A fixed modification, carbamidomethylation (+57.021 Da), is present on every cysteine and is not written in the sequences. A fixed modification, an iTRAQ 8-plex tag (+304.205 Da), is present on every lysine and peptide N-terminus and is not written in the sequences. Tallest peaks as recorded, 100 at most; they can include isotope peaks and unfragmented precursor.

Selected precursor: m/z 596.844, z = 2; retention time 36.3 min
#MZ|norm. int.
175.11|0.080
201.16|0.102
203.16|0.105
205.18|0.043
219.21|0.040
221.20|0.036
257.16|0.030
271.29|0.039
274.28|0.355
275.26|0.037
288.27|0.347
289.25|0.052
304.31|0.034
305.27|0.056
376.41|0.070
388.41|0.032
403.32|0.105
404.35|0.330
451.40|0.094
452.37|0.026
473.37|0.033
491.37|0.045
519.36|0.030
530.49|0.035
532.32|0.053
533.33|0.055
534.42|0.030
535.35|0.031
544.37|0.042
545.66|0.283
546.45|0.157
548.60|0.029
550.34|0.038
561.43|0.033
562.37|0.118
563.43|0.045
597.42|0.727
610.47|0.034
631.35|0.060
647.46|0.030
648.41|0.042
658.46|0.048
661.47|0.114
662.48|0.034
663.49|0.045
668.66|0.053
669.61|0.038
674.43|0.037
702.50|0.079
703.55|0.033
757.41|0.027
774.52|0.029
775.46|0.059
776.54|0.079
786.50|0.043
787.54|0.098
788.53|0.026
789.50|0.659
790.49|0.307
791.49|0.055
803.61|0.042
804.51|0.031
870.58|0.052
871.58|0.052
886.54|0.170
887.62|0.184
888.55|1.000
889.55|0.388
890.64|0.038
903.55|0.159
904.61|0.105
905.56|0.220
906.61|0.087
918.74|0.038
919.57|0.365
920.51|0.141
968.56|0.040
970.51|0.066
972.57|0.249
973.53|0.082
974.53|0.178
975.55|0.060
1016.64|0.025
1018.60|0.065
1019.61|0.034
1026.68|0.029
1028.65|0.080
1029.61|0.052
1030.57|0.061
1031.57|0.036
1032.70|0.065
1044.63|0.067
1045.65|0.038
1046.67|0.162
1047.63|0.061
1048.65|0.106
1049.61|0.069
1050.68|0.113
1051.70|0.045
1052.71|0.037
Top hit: VSAVEEVR (confident)
Calculated mass: 1191.6766 Da | Matched intensity: 27% | Backbone bonds with an ion: 7 of 7 | Residues whose order the peaks leave open: none
Fragment assignments: y1 +R at 175.11; y2 +V at 274.28; y3 +E at 403.32; y4 +E at 532.32; y5 +V at 631.35; y6 +A at 702.50; y7 +S at 789.50; b1 +V at 404.35; b2 +S at 491.37; b3 +A at 562.37; b4 +V at 661.47; b6 +EE at 919.57; b7 +V at 1018.60; b2-H2O at 473.37; b3-H2O at 544.37; a1 at 376.41; b3 iso1 at 563.43; b4 iso1 at 662.48; y6 iso1 at 703.55; b6 iso1 at 920.51; b7 iso1 at 1019.61

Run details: The sample was prepared from Rattus rattus. Sample details: material: INS-1E insulinoma cells; strain: INS-1E. Digestion: trypsin. Fragmentation by CID; spectra measured on LTQ Orbitrap Velos. Fragment tolerance: 0.5 m/z.